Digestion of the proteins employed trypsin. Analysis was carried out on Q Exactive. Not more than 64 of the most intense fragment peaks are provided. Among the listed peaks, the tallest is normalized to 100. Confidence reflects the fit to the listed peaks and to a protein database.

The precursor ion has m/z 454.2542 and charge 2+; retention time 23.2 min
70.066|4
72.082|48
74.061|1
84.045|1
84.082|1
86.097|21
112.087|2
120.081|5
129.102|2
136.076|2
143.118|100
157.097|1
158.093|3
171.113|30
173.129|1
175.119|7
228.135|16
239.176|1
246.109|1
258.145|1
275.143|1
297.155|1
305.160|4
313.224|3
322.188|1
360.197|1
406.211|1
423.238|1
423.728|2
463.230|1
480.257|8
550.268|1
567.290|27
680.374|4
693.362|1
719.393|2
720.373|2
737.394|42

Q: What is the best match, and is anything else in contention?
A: {"AVGLSGTFR": 0.99}

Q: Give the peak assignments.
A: imm V = 72.08 | imm T = 74.06 | imm L/I = 86.10 | imm R-NH3 = 112.09 | imm F = 120.08 | internal VG-CO = 129.10 | a2 = 143.12 | internal VG = 157.10 | y1-NH3 = 158.09 | b2 = 171.11 | y1 = 175.12 | b3 = 228.14 | internal SGT = 246.11 | internal GLS = 258.15 | y5-H2O++ = 275.14 | y2-NH3 = 305.16 | y2 = 322.19 | y7-H2O++ = 360.20 | y3-NH3 = 406.21 | y3 = 423.24 | y4-NH3 = 463.23 | y4 = 480.26 | y5-NH3 = 550.27 | y5 = 567.29 | y6 = 680.37 | y7-NH3 = 720.37 | y7 = 737.39